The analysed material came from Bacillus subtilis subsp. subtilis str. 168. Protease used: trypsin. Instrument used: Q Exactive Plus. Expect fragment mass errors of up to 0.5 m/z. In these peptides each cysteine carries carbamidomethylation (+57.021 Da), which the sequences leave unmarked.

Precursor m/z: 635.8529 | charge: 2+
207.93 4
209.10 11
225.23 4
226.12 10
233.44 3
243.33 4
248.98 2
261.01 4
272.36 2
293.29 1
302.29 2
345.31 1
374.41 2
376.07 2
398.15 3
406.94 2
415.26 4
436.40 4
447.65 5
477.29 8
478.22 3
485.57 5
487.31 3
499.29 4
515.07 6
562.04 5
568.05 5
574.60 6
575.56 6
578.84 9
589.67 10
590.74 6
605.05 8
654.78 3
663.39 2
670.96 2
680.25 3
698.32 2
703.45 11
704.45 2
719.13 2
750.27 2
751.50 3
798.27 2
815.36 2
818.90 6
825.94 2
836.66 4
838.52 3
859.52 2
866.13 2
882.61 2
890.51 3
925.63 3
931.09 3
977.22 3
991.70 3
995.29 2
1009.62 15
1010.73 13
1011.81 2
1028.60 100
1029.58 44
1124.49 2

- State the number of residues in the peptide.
  It has 11 residues.

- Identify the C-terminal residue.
  That is lysine (K).

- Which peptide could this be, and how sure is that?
  NKPLDETVNLK (confident)

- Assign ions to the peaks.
  225.23 = b2-H2O+ | 226.12 = b2-NH3+ | 436.40 = b4-NH3+ | 578.84 = y10++ | 680.25 = b6-NH3+ | 703.45 = y6+ | 704.45 = y6+ M+1 | 1028.60 = y9+ | 1029.58 = y9+ M+1 | 1124.49 = b10+

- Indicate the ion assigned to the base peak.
  m/z 1028.60 corresponds to y9+, i.e. the last 9 residues (PLDETVNLK), charge 1+.